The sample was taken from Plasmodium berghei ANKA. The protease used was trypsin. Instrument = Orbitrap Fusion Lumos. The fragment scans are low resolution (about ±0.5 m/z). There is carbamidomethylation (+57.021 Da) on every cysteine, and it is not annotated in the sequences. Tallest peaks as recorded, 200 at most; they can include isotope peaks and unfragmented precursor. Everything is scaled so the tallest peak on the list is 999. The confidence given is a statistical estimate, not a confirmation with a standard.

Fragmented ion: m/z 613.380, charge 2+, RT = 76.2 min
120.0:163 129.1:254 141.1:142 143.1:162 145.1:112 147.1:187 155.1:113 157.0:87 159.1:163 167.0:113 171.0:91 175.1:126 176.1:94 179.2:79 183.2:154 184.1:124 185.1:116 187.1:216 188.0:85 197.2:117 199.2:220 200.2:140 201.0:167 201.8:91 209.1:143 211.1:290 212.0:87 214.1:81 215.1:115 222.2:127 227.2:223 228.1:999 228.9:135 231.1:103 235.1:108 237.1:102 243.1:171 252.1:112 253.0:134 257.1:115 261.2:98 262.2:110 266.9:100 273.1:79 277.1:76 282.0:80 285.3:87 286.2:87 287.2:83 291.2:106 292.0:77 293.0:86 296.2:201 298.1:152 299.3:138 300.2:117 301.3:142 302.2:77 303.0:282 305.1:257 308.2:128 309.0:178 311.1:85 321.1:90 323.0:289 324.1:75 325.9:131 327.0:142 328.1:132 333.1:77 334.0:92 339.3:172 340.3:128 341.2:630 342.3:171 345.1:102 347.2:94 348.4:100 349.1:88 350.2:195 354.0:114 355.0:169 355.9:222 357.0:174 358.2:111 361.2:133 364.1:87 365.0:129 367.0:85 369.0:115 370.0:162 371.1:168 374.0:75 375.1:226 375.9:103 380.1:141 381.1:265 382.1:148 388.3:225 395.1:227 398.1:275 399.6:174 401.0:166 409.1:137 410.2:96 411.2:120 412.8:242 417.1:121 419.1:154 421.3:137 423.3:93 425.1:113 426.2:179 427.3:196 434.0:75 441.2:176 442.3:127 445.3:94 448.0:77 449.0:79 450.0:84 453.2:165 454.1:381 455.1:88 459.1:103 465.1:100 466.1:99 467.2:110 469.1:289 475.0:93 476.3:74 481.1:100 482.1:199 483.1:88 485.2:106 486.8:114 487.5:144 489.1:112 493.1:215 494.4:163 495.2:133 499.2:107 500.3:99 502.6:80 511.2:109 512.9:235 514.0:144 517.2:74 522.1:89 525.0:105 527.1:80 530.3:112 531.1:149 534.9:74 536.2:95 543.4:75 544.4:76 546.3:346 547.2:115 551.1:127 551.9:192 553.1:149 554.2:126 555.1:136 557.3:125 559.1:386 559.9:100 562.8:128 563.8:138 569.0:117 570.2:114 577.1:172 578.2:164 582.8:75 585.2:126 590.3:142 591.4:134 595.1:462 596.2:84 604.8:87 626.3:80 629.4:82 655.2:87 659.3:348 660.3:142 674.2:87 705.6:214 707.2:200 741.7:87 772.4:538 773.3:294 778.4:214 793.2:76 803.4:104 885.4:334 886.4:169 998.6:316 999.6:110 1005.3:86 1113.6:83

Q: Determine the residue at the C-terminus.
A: K (lysine).

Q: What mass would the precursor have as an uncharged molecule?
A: A neutral mass of 1224.745 Da follows from (m/z − 1.00728) × 2.

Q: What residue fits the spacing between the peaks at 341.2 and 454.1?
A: The interval measures 112.9 and matches leucine or isoleucine (L/I), residue mass 113.1.

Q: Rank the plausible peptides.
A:
1. INLLIIGNIDK - 99%

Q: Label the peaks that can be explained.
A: [(147.1, "y1"), (375.1, "y3"), (489.1, "y4"), (546.3, "y5"), (659.3, "y6"), (772.4, "y7"), (885.4, "y8"), (998.6, "y9"), (228.1, "b2"), (341.2, "b3"), (454.1, "b4"), (211.1, "b2-NH3"), (426.2, "a4"), (455.1, "b4+i"), (547.2, "y5+i"), (660.3, "y6+i"), (773.3, "y7+i"), (886.4, "y8+i"), (999.6, "y9+i")]

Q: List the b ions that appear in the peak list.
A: b2, b3 and b4.

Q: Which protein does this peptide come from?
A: Amino acid transporter, putative (PBANKA_1115100, A0A509AKP9), residues 770 to 780.

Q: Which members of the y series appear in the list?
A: y1, y3, y4, y5, y6, y7, y8 and y9.